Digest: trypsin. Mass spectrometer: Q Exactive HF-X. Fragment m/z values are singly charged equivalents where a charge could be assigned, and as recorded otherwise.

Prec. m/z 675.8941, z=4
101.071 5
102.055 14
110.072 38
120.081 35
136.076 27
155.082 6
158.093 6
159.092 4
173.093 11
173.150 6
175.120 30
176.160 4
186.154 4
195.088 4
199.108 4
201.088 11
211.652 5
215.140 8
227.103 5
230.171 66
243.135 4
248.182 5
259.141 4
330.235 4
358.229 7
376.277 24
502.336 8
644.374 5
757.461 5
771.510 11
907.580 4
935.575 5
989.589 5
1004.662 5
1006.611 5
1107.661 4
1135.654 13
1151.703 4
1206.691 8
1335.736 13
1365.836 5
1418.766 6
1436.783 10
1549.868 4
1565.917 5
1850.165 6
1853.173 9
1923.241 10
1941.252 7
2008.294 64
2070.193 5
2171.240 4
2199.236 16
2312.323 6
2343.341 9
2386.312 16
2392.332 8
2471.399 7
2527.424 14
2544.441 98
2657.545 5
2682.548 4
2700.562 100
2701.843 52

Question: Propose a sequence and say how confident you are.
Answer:
- [+229.1629]-QGK[+229.1629]YAEAETLYK[+229.1629]EILTR	99%

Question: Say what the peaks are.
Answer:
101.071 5 Imm-Q
102.055 14 Imm-E
110.072 38 none
120.081 35 none
136.076 27 Imm-Y
155.082 6 none
158.093 6 y1-NH3
159.092 4 none
173.093 11 none
173.150 6 none
175.120 30 y1
176.160 4 none
186.154 4 none
195.088 4 none
199.108 4 none
201.088 11 none
211.652 5 none
215.140 8 none
227.103 5 none
230.171 66 intact tag
243.135 4 none
248.182 5 none
259.141 4 y2-NH3
330.235 4 a1
358.229 7 b1
376.277 24 none
502.336 8 y4
644.374 5 none
757.461 5 none
771.510 11 none
907.580 4 a4
935.575 5 b4
989.589 5 b5-NH3
1004.662 5 none
1006.611 5 b5
1107.661 4 a6
1135.654 13 b6
1151.703 4 y7
1206.691 8 b7
1335.736 13 b8
1365.836 5 y9
1418.766 6 b9-H2O
1436.783 10 b9
1549.868 4 b10
1565.917 5 y11
1850.165 6 none
1853.173 9 none
1923.241 10 none
1941.252 7 none
2008.294 64 none
2070.193 5 b12
2171.240 4 a13
2199.236 16 b13
2312.323 6 b14
2343.341 9 y16
2386.312 16 none
2392.332 8 none
2471.399 7 none
2527.424 14 none
2544.441 98 none
2657.545 5 none
2682.548 4 none
2700.562 100 parent
2701.843 52 none

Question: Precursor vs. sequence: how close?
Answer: Against the calculated m/z of 675.8939, the error is +0.2 ppm.